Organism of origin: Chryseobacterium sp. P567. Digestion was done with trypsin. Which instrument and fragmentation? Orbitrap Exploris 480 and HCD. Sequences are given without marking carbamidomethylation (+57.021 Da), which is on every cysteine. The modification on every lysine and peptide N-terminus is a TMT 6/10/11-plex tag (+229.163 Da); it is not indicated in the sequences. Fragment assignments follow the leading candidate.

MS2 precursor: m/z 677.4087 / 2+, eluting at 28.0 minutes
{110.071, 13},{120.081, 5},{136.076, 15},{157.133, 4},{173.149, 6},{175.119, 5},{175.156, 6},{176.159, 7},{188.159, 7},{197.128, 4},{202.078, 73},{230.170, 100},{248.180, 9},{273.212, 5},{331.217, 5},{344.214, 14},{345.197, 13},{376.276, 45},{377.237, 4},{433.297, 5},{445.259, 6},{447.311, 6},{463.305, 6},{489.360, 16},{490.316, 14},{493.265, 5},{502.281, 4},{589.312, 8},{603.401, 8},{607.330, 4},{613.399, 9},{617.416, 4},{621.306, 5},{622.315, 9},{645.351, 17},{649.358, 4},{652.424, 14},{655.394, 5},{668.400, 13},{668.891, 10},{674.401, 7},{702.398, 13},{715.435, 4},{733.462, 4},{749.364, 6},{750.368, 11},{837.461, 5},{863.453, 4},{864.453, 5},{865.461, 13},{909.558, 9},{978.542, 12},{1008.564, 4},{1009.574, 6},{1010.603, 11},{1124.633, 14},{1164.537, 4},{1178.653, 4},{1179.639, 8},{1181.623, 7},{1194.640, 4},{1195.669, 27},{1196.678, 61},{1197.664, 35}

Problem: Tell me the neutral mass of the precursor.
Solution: 1352.803 Da, where the mass equals 2 times (m/z − 1.00728).

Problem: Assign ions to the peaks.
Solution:
y1 +K	376.28
y2 +L	489.36
y3 +Y	652.42
y6 +GSL	909.56
y7 +T	1010.60
b1 +N	344.21
b2 +T	445.26
b3 +G	502.28
b4 +S	589.31
b5 +L	702.40
b6 +Y	865.46
b7 +L	978.54
a5	674.40
a6	837.46
precursor-18^2	668.40
precursor-17^2	668.89
imm. Y	136.08
tag ion	230.17

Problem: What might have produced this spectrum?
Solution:
#1 NTGSLYLK (confidence 99%)
Further peaks fit a co-eluting peptide: DFEQLGGK, 2+, precursor 676.38. Ions: y2 433.30, y3 490.32, y4 603.40, b3 621.31, b4 749.36